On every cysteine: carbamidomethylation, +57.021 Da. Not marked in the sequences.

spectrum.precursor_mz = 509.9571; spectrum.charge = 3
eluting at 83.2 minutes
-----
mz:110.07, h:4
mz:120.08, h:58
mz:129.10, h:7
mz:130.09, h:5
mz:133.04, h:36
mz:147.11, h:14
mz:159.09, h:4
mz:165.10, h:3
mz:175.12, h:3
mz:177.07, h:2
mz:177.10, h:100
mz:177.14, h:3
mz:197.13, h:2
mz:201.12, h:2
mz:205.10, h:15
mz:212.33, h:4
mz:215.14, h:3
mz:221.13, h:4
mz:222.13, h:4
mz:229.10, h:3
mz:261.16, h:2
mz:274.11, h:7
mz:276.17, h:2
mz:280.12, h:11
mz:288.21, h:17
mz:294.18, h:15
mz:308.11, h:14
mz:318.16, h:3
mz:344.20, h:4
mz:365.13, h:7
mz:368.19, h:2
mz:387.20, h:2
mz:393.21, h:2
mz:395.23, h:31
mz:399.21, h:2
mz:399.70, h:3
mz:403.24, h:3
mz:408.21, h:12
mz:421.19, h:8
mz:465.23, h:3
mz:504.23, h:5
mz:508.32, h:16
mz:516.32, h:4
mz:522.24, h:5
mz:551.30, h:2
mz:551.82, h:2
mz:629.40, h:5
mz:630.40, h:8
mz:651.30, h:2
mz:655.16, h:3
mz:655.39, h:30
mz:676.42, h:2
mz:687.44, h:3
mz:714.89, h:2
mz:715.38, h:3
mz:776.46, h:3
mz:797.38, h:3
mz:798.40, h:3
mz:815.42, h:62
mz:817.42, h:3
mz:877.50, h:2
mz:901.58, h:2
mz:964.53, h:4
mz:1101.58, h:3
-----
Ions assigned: imm H (110.07), imm F (120.08), y1 (175.12), b2 (197.13), y2 (288.21), y3 (403.24), y4 (516.32), y9^2 (551.30), y5 (629.40), y12^2 (714.89), y12^2 M+1 (715.38), y6 (776.46), y7 (877.50), y8 (964.53), y9 (1101.58)
Plausible peptides: {"VPMVHSTFLIDLR": "high"}
Mods: none; Elemental formula: C70H114N18O18S; Theoretical neutral mass: 1526.8279 Da; Explained intensity: 19%; Bonds covered: 11 of 12; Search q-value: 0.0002; Observed mass: 1526.849 Da; Peptide ends: one end was not made by the enzyme; Residues the ladder does not order: M3-V4

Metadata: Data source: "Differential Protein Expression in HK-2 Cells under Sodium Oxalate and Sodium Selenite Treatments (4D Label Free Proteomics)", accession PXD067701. Sample source (organism): Homo sapiens. Recorded for this sample: strain: HK-2; material: cells. Protease used: trypsin. MS2 spectra: HCD, acquired on Q Exactive.